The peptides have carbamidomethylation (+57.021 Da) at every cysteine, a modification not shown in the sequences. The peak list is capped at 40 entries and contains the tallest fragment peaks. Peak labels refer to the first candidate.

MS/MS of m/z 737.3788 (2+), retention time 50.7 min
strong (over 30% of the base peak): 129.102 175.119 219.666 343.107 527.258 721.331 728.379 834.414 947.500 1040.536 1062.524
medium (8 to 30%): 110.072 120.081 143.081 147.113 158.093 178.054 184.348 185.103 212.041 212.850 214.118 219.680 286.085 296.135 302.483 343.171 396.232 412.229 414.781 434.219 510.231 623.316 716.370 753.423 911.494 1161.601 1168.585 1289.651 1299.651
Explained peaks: y1 +R at 175.12, y3 +QM at 434.22, y6 +SAE at 721.33, y7 +L at 834.41, y8 +L at 947.50, y9 +D at 1062.52, y10 +V at 1161.60, y11 +Q at 1289.65, b1 +[+27.9949]-R at 185.10, b3 +QV at 412.23, b4 +D at 527.26, b6 +LL at 753.42, b8 +SA at 911.49, b9 +E at 1040.54, b10 +Q at 1168.59, y1-17 at 158.09, b2-17 at 296.14, b4-17 at 510.23, b5-17 at 623.32, parent-18^2 at 728.38
Call: [+27.9949]-RQVDLLSAEQMR
Match confidence: strong, 90%
Monoisotopic mass: 1472.7406 Da
Bond coverage: 10 of 11
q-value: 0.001
Protein: Keratin, type II cytoskeletal 1b (KRT77, Q7Z794)
Position in protein: 224-235
Stretches of unproven order: S7-A8

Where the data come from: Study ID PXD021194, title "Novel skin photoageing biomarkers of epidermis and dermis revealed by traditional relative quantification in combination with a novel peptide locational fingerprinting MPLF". This one is from Homo sapiens. The study asks how chronic sun exposure (photoageing) changes the proteome of human skin epidermis and dermis. Full-thickness biopsies from photoexposed forearm and photoprotected buttock of aged healthy volunteers were separated into epidermis and dermis. The samples were analysed by label-free proteomics using MS1 abundance and peptide location fingerprinting. The sample: material: skin epidermis. The sample was digested using trypsin. Instrument: Q Exactive (fragmentation by HCD).